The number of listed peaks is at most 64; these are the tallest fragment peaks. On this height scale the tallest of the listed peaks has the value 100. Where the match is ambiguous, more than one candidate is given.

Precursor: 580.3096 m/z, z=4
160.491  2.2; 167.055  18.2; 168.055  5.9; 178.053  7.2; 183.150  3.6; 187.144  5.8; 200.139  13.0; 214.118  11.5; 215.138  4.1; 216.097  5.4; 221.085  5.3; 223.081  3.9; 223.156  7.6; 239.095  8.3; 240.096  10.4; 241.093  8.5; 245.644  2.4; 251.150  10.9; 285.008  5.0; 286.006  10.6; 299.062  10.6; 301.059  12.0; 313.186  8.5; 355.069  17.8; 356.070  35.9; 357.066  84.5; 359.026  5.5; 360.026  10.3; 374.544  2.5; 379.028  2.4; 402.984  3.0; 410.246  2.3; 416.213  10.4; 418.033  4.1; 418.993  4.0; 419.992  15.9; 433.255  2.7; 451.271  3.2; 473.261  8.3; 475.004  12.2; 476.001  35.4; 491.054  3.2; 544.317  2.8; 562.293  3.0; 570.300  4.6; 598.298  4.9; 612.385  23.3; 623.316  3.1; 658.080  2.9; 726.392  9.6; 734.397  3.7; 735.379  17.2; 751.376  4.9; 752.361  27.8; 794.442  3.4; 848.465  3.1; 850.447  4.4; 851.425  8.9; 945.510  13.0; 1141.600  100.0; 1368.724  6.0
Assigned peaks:
223.156,a2
251.150,b2
313.186,int(VVN)
416.213,y4
433.255,b4-H2O
451.271,b4
544.317,y5
562.293,y10-H2O^2+
598.298,int(PSYHL)
623.316,b6
726.392,int(PSYHLK)
734.397,y13^2+
752.361,b7
794.442,y7
848.465,y15^2+
851.425,b8
1141.600,y10
1368.724,y12
Likeliest peptide: HITVN[Deamidated]GEVVNIPSYHLKPGDK
Certainty: 0.95
Close rivals: -
PTMs: deamidation on N5
Cleavages seen: 10 of 20
Protein match: Small ribosomal subunit protein uS4 (rpsD, A5FN16)
Species: Flavobacterium johnsoniae
Precursor neutral mass: 2317.209 Da

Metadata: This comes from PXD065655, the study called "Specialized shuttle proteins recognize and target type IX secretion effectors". Organism: Flavobacterium johnsoniae. The sample: strain: CJ1827 (streptomycin-resistant derivative of ATCC 17061); material: cell lysate; medium: Casitone Yeast Extract (CYE); extract: anti-GFP co-immunoprecipitation after DSSO cross-linking. Protease: trypsin. Spectra were acquired on Q Exactive Plus. Charge deconvolution was applied to those fragments whose charge was readable.